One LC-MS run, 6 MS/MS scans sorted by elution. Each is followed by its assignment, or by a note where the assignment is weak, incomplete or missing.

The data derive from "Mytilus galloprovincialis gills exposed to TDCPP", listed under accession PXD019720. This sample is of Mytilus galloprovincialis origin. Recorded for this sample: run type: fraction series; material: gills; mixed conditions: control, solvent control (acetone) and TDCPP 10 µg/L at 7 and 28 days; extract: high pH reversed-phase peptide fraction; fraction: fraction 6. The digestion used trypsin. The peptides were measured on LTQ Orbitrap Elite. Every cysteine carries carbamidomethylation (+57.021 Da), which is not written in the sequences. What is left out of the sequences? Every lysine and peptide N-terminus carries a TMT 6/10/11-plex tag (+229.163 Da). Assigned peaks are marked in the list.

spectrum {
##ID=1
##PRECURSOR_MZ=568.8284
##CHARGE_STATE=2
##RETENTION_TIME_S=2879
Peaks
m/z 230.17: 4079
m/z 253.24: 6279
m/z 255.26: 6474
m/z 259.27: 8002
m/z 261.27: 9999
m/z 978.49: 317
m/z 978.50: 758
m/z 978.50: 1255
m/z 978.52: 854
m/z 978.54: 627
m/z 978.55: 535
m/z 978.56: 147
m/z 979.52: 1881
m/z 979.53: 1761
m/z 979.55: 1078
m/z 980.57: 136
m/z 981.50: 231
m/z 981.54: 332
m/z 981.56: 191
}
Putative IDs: not identified
Observed mass: 1135.642 Da

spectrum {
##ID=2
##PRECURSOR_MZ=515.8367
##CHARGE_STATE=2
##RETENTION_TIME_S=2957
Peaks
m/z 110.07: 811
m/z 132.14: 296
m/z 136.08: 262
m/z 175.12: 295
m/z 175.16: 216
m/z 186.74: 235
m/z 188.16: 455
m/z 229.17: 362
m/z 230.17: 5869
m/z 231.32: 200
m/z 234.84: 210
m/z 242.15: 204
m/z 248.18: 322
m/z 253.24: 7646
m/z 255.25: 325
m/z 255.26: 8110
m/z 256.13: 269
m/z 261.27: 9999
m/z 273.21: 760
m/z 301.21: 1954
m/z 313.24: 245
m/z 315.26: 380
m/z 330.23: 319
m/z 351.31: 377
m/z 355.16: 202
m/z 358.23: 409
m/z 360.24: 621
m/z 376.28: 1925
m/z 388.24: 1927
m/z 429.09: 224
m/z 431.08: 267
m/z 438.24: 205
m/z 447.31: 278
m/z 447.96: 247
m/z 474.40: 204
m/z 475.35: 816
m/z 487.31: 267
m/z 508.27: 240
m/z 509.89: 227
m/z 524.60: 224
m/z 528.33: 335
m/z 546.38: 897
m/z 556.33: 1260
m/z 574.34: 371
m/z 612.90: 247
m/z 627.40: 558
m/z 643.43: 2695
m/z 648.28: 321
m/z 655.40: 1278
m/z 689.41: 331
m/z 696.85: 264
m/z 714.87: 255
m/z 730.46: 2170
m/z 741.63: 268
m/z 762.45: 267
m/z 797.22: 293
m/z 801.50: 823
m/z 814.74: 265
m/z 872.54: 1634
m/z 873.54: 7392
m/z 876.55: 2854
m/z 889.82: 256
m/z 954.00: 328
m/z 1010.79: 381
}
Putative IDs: none found
Observed mass: 1029.659 Da

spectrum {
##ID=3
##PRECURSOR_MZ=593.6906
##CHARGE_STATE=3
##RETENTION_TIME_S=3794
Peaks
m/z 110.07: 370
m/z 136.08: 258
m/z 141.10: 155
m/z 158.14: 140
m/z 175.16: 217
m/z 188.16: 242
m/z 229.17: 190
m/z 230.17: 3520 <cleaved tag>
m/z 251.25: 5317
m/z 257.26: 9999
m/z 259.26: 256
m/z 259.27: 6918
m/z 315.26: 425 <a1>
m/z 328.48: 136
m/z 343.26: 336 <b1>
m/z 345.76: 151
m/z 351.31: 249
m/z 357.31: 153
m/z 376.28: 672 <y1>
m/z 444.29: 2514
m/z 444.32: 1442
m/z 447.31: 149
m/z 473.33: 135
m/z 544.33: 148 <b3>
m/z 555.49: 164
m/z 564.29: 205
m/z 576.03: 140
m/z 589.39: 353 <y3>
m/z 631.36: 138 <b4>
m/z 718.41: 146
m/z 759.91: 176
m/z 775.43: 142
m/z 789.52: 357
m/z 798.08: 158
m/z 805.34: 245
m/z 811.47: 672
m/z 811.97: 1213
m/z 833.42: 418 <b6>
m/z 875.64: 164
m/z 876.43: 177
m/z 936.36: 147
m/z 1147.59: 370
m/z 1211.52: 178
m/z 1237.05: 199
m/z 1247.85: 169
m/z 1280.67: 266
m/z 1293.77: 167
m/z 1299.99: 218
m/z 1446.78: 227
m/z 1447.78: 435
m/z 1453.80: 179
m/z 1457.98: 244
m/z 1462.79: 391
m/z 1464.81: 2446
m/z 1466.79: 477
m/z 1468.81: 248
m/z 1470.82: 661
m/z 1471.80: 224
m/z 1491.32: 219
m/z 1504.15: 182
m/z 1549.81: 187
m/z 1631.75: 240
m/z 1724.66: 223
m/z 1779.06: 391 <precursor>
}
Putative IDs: {"LSNSSDKNVK": "90%"}
Explained intensity: 13%; Cleavages seen: 6 of 9; Protein match: TIR domain-containing protein (MGAL_10B090429, A0A8B6FZ68); Species: Mytilus galloprovincialis; Observed mass: 1778.050 Da; Order taken from the database: S2-N3, S5-D6, N8-V9

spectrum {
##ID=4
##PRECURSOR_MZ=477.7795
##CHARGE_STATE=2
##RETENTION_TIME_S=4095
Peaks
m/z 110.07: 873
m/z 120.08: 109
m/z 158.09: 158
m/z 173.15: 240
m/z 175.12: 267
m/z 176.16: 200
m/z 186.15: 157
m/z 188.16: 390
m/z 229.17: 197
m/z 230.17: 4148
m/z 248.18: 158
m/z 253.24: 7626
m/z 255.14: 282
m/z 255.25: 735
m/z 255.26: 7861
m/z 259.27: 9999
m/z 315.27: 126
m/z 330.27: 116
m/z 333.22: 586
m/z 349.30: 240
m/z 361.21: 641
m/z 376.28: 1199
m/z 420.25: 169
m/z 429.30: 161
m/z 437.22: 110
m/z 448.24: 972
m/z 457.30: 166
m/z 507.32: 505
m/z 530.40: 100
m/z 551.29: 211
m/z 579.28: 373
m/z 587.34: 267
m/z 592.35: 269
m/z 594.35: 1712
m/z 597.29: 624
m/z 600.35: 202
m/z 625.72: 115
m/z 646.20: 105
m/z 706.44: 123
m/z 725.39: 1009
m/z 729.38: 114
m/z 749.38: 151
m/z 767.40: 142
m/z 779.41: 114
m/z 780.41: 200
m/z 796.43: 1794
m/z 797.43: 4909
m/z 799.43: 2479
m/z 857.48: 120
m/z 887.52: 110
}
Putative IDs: none found
Observed mass: 953.544 Da

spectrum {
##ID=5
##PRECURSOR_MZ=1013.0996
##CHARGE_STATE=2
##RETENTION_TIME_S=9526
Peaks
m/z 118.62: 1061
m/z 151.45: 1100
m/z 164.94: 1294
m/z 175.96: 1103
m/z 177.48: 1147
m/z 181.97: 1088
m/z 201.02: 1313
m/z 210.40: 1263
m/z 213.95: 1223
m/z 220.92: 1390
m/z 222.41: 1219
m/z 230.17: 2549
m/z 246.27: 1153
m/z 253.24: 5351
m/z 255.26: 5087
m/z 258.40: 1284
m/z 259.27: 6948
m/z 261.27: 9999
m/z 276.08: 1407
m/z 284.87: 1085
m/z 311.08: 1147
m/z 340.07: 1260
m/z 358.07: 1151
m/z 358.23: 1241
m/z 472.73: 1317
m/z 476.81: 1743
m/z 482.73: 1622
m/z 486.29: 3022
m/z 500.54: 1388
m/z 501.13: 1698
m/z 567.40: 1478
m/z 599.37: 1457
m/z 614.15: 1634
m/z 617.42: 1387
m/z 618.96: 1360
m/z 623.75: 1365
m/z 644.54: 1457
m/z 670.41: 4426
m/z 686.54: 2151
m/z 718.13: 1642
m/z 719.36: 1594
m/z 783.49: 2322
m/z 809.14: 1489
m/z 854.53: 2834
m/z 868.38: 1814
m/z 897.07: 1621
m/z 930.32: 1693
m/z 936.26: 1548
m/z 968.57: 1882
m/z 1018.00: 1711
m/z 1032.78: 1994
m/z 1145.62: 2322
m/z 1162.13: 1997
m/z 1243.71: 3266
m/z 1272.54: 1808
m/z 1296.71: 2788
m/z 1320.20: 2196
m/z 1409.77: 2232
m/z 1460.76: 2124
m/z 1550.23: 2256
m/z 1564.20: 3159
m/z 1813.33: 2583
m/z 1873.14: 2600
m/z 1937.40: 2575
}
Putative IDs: unidentified
Observed mass: 2024.185 Da

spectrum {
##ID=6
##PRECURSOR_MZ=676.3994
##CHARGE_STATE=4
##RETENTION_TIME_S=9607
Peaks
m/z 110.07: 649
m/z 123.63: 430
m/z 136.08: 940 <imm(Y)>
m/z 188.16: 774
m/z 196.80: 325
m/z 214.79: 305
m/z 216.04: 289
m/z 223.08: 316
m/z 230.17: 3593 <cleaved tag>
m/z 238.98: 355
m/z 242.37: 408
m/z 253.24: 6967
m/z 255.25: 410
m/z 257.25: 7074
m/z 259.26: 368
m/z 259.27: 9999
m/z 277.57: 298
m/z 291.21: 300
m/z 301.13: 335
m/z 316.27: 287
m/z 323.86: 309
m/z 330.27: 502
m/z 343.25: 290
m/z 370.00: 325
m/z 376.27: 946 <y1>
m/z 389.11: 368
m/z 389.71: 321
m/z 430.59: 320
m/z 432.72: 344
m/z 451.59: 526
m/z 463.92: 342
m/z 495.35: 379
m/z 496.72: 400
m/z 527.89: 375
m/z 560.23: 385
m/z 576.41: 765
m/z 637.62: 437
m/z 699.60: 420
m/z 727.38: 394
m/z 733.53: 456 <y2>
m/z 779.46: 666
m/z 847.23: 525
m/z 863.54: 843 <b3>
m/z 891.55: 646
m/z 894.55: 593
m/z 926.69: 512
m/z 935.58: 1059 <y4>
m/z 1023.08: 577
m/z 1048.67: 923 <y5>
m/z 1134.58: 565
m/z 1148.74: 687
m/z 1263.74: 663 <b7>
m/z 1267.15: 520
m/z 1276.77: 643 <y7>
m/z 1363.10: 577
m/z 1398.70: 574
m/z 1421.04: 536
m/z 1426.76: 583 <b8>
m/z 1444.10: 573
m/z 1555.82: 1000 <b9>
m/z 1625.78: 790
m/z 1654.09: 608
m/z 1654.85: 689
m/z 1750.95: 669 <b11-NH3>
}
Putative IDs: {"FKEISEAYEVLSDKK": "90%"}
Explained intensity: 21%; Cleavages seen: 8 of 14; Protein match: DnaJ homolog subfamily B member 6 (MGAL_10B043089, A0A8B6E247); Species: Mytilus galloprovincialis; Observed mass: 2701.568 Da; Order taken from the database: F1-E3, I4-A7, S12-D13